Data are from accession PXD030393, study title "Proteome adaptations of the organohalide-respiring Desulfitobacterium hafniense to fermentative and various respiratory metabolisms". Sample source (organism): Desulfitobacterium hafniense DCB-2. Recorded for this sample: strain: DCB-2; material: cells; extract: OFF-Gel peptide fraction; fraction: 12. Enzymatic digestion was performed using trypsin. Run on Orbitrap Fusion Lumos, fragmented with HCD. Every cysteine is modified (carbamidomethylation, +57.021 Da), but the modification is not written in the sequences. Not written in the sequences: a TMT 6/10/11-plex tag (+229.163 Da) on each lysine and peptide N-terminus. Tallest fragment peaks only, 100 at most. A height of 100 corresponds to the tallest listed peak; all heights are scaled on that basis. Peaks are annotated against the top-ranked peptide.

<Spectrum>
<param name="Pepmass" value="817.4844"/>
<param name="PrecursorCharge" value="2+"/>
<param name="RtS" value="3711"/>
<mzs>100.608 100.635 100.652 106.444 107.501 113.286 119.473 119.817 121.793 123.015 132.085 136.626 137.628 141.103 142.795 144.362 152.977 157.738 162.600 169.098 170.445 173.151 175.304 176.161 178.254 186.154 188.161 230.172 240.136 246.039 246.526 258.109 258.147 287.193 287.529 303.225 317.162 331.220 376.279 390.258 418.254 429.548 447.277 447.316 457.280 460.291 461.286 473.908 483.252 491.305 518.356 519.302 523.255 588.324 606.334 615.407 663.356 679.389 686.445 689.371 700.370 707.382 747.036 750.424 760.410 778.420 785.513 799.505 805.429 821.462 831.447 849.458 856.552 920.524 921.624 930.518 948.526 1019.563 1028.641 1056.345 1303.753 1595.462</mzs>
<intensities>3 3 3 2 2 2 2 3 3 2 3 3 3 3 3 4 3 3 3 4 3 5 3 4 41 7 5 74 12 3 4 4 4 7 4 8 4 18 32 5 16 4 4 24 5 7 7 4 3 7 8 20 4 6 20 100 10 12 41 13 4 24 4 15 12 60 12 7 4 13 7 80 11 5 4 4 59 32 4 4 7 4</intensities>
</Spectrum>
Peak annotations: 141.103 (int(AP-CO)), 169.098 (int(AP)), 230.172 (intact tag), 240.136 (int(APA)), 303.225 (a1), 331.220 (b1), 376.279 (y1), 390.258 (a2), 418.254 (b2), 447.316 (y2), 491.305 (a3), 518.356 (y3), 519.302 (b3), 588.324 (b4-H2O), 606.334 (b4), 615.407 (y4), 679.389 (a5), 686.445 (y5), 689.371 (b5-H2O), 707.382 (b5), 750.424 (a6), 760.410 (b6-H2O), 778.420 (b6), 785.513 (y6), 821.462 (a7), 831.447 (b7-H2O), 849.458 (b7), 856.552 (y7), 930.518 (b8-H2O), 948.526 (b8), 1019.563 (b9), 1028.641 (y9), 1303.753 (y12)
Best hit: TSTSTAAVAPAAK [firm, 99%]
Calculated monoisotopic mass: 1632.9452 Da | Precursor mass error: +5.5 ppm | Organism: Desulfitobacterium hafniense | Residues the ladder does not order: none